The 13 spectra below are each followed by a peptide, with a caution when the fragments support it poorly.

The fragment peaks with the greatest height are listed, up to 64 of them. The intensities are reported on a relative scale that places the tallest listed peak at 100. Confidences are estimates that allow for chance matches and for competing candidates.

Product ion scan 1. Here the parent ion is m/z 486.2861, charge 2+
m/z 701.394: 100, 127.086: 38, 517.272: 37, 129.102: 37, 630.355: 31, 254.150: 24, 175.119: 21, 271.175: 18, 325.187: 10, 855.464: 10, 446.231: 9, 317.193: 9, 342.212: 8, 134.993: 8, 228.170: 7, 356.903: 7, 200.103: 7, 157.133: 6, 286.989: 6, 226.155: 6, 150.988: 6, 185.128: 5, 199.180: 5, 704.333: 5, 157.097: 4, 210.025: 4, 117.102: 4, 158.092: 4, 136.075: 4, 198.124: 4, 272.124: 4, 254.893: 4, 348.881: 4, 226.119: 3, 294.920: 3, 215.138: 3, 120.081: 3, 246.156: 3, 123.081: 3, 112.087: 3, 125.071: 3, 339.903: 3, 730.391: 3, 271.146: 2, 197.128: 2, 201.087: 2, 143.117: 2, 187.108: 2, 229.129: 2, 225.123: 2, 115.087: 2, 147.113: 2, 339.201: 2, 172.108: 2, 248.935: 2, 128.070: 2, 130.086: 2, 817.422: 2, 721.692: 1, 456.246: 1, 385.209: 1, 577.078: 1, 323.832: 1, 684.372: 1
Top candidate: VK(carb)ALAEAAR - good
Intensity explained: 59%
Measured neutral mass: 970.558 Da
Marked peaks:
175.119 → y1
246.156 → y2
317.193 → y3
446.231 → y4
517.272 → y5
630.355 → y6
701.394 → y7
271.175 → b2
342.212 → b3
158.092 → y1-17
229.129 → y2-17
684.372 → y7-17
855.464 → y8-17
254.150 → b2-17
325.187 → b3-17
157.133 → internal AL-28
185.128 → internal AL
201.087 → internal AE
272.124 → internal AEA
385.209 → internal ALAE
112.087 → Imm-R-17

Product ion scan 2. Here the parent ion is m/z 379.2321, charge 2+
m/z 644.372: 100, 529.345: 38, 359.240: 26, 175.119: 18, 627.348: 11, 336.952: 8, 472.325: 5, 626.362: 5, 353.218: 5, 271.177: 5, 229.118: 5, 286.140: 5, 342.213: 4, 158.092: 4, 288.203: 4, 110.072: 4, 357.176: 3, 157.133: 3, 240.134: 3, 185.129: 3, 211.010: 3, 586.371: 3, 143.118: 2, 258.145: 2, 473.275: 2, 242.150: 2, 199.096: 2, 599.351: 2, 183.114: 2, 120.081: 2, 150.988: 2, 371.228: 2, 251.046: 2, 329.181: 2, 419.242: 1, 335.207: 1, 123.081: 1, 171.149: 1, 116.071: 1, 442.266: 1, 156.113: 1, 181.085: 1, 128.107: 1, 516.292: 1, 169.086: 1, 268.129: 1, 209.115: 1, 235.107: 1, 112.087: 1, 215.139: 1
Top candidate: LN(deam)GIALR - firm
Intensity explained: 78%
Measured neutral mass: 756.450 Da
Marked peaks:
175.119 → y1
288.203 → y2
359.240 → y3
472.325 → y4
529.345 → y5
644.372 → y6
229.118 → b2
286.140 → b3
158.092 → y1-17
271.177 → y2-17
342.213 → y3-17
627.348 → y6-17
268.129 → b3-18
258.145 → a3
157.133 → internal IA-28
185.129 → internal IA
242.150 → internal GIA
357.176 → internal N(deam)GIA
112.087 → Imm-R-17

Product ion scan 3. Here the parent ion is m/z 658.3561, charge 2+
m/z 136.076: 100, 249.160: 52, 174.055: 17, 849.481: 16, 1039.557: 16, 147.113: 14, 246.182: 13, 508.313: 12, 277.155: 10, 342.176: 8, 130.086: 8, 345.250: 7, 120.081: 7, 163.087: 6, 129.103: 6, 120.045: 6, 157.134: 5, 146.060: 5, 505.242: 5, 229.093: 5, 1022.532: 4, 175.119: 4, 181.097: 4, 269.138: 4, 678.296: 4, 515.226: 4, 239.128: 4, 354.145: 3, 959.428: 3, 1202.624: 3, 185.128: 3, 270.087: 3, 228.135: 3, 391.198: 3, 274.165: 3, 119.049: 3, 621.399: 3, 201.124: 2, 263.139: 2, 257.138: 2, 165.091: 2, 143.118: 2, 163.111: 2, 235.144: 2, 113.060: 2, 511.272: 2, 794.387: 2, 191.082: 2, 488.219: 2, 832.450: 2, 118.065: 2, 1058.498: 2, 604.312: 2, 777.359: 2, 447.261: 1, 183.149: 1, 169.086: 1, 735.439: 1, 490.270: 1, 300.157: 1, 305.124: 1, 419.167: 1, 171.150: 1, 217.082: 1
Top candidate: LYW(kyn)NNLYVVK - good
Intensity explained: 71%
Measured neutral mass: 1314.698 Da
Marked peaks:
147.113 → y1
246.182 → y2
345.250 → y3
508.313 → y4
621.399 → y5
735.439 → y6
849.481 → y7
1039.557 → y8
1202.624 → y9
277.155 → b2
129.103 → y1-18
130.086 → y1-17
832.450 → y7-17
1022.532 → y8-17
249.160 → a2
228.135 → internal NL
229.093 → internal NN
235.144 → internal YV-28
263.139 → internal YV
305.124 → internal W(kyn)N
342.176 → internal NNL
354.145 → internal YW(kyn)
391.198 → internal NLY
419.167 → internal W(kyn)NN
505.242 → internal NNLY
136.076 → Imm-Y

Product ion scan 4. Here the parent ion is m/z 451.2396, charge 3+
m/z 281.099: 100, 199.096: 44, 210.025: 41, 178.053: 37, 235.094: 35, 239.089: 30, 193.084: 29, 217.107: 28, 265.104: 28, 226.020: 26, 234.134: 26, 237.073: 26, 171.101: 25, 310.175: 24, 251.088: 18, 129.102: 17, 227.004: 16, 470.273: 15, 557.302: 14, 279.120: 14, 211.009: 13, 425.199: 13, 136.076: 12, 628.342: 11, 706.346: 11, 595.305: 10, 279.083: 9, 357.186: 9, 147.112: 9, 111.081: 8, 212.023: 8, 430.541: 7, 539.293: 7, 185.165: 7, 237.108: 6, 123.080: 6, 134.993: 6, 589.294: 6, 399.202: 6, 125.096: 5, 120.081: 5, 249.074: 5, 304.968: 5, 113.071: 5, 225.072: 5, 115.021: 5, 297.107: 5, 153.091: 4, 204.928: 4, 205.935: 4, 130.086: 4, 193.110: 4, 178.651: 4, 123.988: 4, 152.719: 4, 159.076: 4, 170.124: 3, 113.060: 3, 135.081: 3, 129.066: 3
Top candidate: ARELSAQGLDYK as its M+1 isotope - firm
Intensity explained: 18%
Measured neutral mass: 1350.697 Da (M+1 peak)
Marked peaks:
147.112 → y1
310.175 → y2
425.199 → y3
595.305 → y5
357.186 → b3
470.273 → b4
557.302 → b5
628.342 → b6
129.102 → y1-18
130.086 → y1-17
706.346 → y6-17
539.293 → b5-18
136.076 → Imm-Y

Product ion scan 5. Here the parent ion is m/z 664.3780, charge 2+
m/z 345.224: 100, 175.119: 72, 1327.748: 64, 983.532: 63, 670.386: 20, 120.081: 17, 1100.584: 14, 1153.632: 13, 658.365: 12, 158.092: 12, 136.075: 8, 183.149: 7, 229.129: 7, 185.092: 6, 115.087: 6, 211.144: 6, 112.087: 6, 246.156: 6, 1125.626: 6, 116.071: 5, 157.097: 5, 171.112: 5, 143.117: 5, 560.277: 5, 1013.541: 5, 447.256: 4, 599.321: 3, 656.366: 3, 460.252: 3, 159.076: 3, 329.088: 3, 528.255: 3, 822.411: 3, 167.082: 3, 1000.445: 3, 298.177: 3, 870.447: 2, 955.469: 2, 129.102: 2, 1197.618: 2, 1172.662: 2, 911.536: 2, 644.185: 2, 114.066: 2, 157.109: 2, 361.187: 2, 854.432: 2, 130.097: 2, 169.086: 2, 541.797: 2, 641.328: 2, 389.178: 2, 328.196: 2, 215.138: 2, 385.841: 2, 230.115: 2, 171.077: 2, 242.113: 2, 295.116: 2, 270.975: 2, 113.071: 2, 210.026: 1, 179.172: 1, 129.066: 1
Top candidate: IPSGFRPIN(deam)VAR - firm
Intensity explained: 83%
Measured neutral mass: 1326.741 Da
Marked peaks:
175.119 → y1
246.156 → y2
345.224 → y3
460.252 → y4
670.386 → y6
211.144 → b2
298.177 → b3
658.365 → b6
983.532 → b9
541.797 → b10^2
1153.632 → b11
157.109 → y1-18
158.092 → y1-17
229.129 → y2-17
328.196 → y3-17
1013.541 → y9-17
1100.584 → y10-17
599.321 → y11-17^2
183.149 → a2
1327.748 → parent
143.117 → internal VA-28
157.097 → internal PS-28
167.082 → internal PS-18
171.112 → internal VA
185.092 → internal PS
242.113 → internal PSG
112.087 → Imm-R-17
120.081 → Imm-F

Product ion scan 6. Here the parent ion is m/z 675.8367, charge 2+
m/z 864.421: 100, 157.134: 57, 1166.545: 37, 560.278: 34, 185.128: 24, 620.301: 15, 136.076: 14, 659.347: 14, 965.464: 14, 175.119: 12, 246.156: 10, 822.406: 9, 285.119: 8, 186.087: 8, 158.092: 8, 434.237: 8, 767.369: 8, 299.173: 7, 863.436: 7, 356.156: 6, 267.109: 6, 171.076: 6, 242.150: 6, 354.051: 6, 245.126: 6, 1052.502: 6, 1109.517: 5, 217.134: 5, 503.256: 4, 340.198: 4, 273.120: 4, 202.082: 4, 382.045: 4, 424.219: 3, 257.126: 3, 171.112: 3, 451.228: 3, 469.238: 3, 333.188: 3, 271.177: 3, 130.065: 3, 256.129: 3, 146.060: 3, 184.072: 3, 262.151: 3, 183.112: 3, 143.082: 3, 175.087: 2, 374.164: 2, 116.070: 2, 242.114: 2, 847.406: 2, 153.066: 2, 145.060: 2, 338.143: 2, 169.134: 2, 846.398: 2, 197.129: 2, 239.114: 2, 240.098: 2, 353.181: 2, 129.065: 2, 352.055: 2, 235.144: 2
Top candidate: ALGGSTPFGQ(deam)TASR - firm
Intensity explained: 62%
Measured neutral mass: 1349.659 Da
Marked peaks:
175.119 → y1
262.151 → y2
333.188 → y3
434.237 → y4
620.301 → y6
767.369 → y7
864.421 → y8
965.464 → y9
1052.502 → y10
1109.517 → y11
1166.545 → y12
185.128 → b2
242.150 → b3
299.173 → b4
158.092 → y1-17
245.126 → y2-17
469.238 → b6-18
157.134 → a2
271.177 → a4
145.060 → internal GS
171.112 → internal LG
184.072 → internal GGS-18
202.082 → internal GGS

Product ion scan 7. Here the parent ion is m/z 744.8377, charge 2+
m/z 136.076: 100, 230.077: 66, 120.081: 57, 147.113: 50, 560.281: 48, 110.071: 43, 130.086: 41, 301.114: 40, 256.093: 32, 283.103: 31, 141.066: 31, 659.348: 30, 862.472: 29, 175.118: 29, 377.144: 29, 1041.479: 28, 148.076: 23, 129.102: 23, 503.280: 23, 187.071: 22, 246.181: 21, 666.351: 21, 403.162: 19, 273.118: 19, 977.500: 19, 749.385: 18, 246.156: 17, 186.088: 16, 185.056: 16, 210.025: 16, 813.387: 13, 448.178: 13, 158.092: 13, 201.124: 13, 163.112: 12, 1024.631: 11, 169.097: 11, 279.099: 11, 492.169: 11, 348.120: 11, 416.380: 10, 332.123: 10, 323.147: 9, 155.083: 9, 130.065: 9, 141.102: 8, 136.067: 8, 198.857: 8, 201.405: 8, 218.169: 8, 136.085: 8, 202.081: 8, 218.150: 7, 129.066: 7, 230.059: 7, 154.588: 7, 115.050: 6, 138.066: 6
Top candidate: AN(deam)NFDLM(ox)YEQVK - fair or ANN(deam)FDLM(ox)YEQVK - speculative
The fragments leave the site open.
Measured neutral mass: 1487.661 Da
Marked peaks, taking the likeliest candidate:
147.113 → y1
246.181 → y2
503.280 → y4
666.351 → y5
813.387 → y6
1041.479 → y8
187.071 → b2
301.114 → b3
448.178 → b4
129.102 → y1-18
130.086 → y1-17
749.385 → y6-64
283.103 → b3-18
273.118 → a3
377.144 → internal N(deam)NF
492.169 → internal N(deam)NFD
120.081 → Imm-F
136.076 → Imm-Y

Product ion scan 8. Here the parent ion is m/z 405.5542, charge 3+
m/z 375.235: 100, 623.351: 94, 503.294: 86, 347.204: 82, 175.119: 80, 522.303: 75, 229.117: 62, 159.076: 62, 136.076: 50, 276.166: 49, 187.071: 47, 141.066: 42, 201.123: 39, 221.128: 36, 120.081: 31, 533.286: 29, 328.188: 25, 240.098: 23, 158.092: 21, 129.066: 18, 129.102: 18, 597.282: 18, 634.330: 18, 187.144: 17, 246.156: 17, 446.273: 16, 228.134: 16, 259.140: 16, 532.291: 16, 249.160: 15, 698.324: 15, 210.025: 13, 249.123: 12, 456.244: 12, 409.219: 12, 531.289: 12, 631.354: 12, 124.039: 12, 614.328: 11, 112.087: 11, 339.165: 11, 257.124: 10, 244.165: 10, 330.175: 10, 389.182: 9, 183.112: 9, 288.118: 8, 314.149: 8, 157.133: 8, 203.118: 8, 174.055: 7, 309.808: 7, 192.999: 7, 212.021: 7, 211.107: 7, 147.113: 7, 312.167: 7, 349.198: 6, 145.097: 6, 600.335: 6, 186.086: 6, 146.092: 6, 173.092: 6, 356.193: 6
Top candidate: VQ(deam)VQQQGVTAR - fair or VQVQ(deam)QQGVTAR - speculative
The fragments leave the site open.
Measured neutral mass: 1213.641 Da
Marked peaks, taking the likeliest candidate:
175.119 → y1
246.156 → y2
347.204 → y3
446.273 → y4
503.294 → y5
631.354 → y6
229.117 → b2
328.188 → b3
456.244 → b4
158.092 → y1-17
330.175 → y3-17
614.328 → y6-17
211.107 → b2-18
201.123 → a2
356.193 → internal VQQ
112.087 → Imm-R-17

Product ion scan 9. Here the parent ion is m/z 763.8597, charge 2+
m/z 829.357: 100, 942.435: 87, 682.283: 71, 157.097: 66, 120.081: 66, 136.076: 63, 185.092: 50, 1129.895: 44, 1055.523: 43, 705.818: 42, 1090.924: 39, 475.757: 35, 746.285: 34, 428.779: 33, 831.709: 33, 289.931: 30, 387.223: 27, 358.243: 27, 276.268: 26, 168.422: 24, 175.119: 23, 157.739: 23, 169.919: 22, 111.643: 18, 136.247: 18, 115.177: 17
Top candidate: SPTGEIIFGGETM(diox)R - speculative
Measured neutral mass: 1525.705 Da
Marked peaks:
175.119 → y1
682.283 → y6
829.357 → y7
942.435 → y8
1055.523 → y9
185.092 → b2
157.097 → a2
120.081 → Imm-F

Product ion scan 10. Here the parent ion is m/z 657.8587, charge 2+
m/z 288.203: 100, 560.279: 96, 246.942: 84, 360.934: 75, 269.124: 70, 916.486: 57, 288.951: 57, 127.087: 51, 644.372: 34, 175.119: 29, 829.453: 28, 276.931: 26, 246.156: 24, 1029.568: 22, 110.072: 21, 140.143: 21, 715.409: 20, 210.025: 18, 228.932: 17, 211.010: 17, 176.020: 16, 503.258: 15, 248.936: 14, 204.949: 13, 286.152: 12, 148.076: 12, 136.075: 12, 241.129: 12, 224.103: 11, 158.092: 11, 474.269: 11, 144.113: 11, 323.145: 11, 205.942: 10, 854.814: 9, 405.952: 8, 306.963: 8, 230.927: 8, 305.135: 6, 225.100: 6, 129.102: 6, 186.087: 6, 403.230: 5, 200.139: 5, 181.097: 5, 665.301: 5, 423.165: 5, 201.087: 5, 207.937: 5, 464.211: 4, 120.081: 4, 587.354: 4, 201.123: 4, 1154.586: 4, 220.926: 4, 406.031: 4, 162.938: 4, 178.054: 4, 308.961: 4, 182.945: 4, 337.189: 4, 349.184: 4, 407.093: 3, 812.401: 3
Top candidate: K(carb)NLSNAGIADIR - good
Intensity explained: 35%
Measured neutral mass: 1313.703 Da
Marked peaks:
175.119 → y1
288.203 → y2
403.230 → y3
474.269 → y4
587.354 → y5
644.372 → y6
715.409 → y7
829.453 → y8
916.486 → y9
1029.568 → y10
286.152 → b2
158.092 → y1-17
269.124 → b2-17
144.113 → a1

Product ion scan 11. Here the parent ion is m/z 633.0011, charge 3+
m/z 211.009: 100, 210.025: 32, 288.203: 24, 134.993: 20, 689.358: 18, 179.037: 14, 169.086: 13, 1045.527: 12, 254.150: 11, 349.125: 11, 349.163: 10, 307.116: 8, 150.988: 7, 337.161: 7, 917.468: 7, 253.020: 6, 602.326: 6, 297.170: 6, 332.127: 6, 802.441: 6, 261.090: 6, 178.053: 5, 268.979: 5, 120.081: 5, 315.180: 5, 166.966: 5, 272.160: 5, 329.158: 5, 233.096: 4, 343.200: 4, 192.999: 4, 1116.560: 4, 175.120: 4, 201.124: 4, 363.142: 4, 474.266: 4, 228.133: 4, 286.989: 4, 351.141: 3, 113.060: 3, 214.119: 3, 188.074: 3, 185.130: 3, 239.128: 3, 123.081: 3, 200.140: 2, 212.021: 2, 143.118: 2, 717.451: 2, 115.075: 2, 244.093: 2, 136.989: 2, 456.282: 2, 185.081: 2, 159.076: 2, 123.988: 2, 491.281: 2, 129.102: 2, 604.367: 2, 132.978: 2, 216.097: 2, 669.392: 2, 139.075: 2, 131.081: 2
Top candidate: MEAVFDEPFILITDKK as its M+1 isotope - fair
Measured neutral mass: 1895.981 Da (M+1 peak)
Marked peaks:
491.281 → y4
604.367 → y5
717.451 → y6
261.090 → b2
332.127 → b3
129.102 → y1-18
233.096 → a2
120.081 → Imm-F

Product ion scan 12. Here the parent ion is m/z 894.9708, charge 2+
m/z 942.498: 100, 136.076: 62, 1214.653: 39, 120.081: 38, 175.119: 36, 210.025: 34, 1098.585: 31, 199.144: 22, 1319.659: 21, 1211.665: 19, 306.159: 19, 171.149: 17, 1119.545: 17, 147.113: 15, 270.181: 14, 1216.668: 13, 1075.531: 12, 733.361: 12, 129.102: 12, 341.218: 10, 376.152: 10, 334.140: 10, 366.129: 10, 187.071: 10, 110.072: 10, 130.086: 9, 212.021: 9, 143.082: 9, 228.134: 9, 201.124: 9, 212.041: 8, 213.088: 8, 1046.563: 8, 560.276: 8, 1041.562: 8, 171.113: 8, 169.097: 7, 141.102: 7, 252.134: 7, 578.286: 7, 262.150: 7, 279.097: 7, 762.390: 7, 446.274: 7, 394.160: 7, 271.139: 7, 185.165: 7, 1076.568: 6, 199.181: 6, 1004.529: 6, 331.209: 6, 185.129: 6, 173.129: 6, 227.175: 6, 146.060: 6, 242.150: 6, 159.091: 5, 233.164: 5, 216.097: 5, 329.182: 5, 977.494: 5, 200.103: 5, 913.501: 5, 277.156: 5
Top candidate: VVAAQSLDELC(cam)INSIR as its M+1 isotope - good
Intensity explained: 18%
Measured neutral mass: 1787.927 Da (M+1 peak)
Marked peaks:
175.119 → y1
762.390 → y6
1004.529 → y8
1119.545 → y9
560.276 → y9^2
1319.659 → y11
199.144 → b2
270.181 → b3
341.218 → b4
171.149 → a2

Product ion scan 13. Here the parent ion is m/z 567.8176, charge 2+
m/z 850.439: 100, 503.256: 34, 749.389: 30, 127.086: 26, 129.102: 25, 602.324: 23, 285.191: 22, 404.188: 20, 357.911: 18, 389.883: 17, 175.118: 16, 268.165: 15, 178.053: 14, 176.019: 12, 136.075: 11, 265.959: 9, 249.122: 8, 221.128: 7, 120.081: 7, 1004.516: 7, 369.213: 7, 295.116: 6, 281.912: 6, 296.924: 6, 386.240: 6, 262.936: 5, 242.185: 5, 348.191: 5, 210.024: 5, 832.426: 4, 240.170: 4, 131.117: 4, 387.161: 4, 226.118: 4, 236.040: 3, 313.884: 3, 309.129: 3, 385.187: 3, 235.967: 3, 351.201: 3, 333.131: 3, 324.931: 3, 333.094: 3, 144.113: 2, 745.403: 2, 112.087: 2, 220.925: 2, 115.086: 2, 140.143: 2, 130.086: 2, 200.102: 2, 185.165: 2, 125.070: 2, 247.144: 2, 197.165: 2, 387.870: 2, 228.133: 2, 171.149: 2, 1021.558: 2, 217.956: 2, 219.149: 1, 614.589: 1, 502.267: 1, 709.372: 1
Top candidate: IK(carb)TFVVGGDR - good
Intensity explained: 58%
Measured neutral mass: 1133.621 Da
Marked peaks:
175.118 → y1
404.188 → y4
503.256 → y5
602.324 → y6
749.389 → y7
850.439 → y8
285.191 → b2
386.240 → b3
387.161 → y4-17
832.426 → y8-18
1004.516 → y9-17
502.267 → y9-18^2
268.165 → b2-17
369.213 → b3-17
219.149 → internal FV-28
221.128 → internal TF-28
247.144 → internal FV
249.122 → internal TF
348.191 → internal TFV
112.087 → Imm-R-17
120.081 → Imm-F

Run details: The analysed material came from Synechococcus elongatus PCC 7942 = FACHB-805. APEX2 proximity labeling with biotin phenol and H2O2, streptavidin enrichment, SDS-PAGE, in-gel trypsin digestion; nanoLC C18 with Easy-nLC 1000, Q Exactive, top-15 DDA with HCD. Digestion: trypsin. Data acquired on Q Exactive. These are deconvoluted peaks, so an ion of higher charge, the precursor included, can appear at its 1+ m/z.